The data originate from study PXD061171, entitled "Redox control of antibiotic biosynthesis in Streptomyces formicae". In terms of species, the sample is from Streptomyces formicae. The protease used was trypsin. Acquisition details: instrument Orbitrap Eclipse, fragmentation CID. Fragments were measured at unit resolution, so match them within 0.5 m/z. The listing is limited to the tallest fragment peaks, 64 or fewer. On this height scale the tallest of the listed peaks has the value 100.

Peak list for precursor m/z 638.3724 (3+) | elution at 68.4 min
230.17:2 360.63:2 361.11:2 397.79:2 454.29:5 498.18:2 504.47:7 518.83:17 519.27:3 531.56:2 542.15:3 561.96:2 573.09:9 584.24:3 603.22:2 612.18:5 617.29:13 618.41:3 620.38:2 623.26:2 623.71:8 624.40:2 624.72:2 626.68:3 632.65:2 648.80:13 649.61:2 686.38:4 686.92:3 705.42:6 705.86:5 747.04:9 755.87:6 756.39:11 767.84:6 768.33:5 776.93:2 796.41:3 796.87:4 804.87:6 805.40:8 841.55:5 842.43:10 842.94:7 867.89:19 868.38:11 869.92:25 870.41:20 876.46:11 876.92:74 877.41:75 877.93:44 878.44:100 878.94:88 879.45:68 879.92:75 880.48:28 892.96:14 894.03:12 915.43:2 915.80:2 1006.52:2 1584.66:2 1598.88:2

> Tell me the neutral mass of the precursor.
1912.095 Da. Working: subtract the proton mass 1.00728 from the m/z, then multiply by 3.

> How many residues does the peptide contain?
Peptide length = 11 residues.

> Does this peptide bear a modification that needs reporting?
Yes. Mods: a TMTpro tag on the N-terminus and a TMTpro tag on K2.

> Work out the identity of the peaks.
504.47: y4, 617.29: y5 +L, 877.41: y7 +ME, 1006.52: y8 +E, 454.29: b3(2+) +(tmtpro)-GK(tmtpro)L, 518.83: b4(2+) +E, 648.80: b6(2+) +ME, 705.42: b7(2+) +L, 756.39: b8(2+) +T, 805.40: b9(2+) +V, 869.92: b10(2+) +E, 747.04: b8-H2O(2+), 618.41: y5 13C

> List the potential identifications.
{"(tmtpro)-GK(tmtpro)LEMELTVER": "almost certain"}